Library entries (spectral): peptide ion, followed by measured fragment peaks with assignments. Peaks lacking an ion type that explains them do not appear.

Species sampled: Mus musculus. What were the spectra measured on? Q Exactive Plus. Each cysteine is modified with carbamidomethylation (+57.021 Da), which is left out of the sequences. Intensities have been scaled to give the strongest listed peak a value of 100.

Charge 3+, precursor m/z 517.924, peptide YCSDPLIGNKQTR
133.04 : 8 immonium C(cam); 136.08 : 100 immonium Y;
175.12 : 15 y1; 183.15 : 13 int. PL-CO;
211.14 : 13 int. PL; 324.10 : 9 b2;
363.10 : 7 int. CSD; 408.74 : 8 y7^2;
513.81 : 58 y9^2; 614.83 : 12 y11^2;
694.85 : 8 y12^2; 703.38 : 51 y6;
816.47 : 26 y7; 1026.60 : 12 y9
Probability: 99%

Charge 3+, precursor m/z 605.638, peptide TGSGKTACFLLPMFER
159.08 : 5 b2; 175.12 : 15 y1;
201.10 : 4 int. PM-CO; 207.11 : 3 b5-H2O^2;
229.10 : 4 int. PM; 340.16 : 24 y5^2;
382.17 : 6 b8^2; 451.23 : 9 y3;
455.71 : 5 b9^2; 582.27 : 11 y4;
662.29 : 6 y5-NH3; 679.32 : 100 y5;
763.34 : 14 b8; 792.41 : 19 y6;
892.40 : 3 b9-H2O; 905.49 : 6 y7;
910.41 : 25 b9; 1005.48 : 3 b10-H2O;
1023.49 : 14 b10
Probability: 99%